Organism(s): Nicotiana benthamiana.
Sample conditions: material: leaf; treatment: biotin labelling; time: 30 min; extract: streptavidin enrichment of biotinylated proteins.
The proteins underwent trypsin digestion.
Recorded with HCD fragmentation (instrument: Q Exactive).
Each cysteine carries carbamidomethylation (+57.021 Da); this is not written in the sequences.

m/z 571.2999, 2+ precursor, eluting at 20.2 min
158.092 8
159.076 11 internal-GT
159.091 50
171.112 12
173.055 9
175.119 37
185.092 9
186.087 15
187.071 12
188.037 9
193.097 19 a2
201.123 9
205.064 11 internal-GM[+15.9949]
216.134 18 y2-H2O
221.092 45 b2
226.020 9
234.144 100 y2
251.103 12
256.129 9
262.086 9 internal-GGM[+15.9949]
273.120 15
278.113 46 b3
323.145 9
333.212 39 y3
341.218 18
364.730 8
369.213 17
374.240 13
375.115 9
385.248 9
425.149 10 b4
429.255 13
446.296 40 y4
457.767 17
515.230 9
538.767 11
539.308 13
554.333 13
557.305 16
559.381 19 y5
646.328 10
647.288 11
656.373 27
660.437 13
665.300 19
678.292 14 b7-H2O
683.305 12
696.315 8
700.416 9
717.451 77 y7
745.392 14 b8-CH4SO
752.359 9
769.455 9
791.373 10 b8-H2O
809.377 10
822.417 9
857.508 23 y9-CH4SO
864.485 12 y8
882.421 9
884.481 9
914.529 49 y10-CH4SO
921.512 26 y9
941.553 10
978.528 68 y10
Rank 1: YGGM[+15.9949]GTILVSK (confidence 99%)
Modifications: oxidation on M4
Calculated monoisotopic mass: 1140.5849 Da
Matched intensity: 54%
Bond coverage: 8 of 10
Order not shown by the fragments: G5-T6, S10-K11